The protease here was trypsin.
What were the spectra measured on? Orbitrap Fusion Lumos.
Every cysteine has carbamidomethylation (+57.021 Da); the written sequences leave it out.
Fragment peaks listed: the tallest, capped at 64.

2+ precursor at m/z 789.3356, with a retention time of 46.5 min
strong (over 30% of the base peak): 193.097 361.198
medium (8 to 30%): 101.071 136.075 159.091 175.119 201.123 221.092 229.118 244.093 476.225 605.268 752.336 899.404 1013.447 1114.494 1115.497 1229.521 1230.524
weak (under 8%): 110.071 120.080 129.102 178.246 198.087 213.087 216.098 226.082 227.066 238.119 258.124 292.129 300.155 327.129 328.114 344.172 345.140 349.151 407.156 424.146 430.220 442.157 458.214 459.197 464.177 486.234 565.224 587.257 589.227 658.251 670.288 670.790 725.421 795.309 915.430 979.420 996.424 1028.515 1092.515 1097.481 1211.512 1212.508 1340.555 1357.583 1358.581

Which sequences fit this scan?
GYQDTNFFEDWR [99%]

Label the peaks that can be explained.
y1 +R at 175.119, y2 +W at 361.198, y3 +D at 476.225, y4 +E at 605.268, y5 +F at 752.336, y6 +F at 899.404, y7 +N at 1013.447, y8 +T at 1114.494, y9 +D at 1229.521, y10 +Q at 1357.583, b2 +GY at 221.092, b3 +Q at 349.151, b4 +D at 464.177, b5 +T at 565.224, y2-NH3 at 344.172, y3-H2O at 458.214, y3-NH3 at 459.197, y4-H2O at 587.257, y7-NH3 at 996.424, y9-H2O at 1211.512, y10-NH3 at 1340.555, y10-H2O^2 at 670.288, a2 at 193.097, int(TN-H2O) at 198.087, int(TN) at 216.098, int(QD) at 244.093, int(YQ) at 292.129, int(QDT-H2O) at 327.129, int(QDT) at 345.140, int(YQD) at 407.156, Imm-Q at 101.071, Imm-F at 120.080, Imm-Y at 136.075, Imm-W at 159.091, y10-H2O^2 13C at 670.790, y8 13C at 1115.497, y9 13C at 1230.524

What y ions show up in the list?
y1, y2, y3, y4, y5, y6, y7, y8, y9 and y10.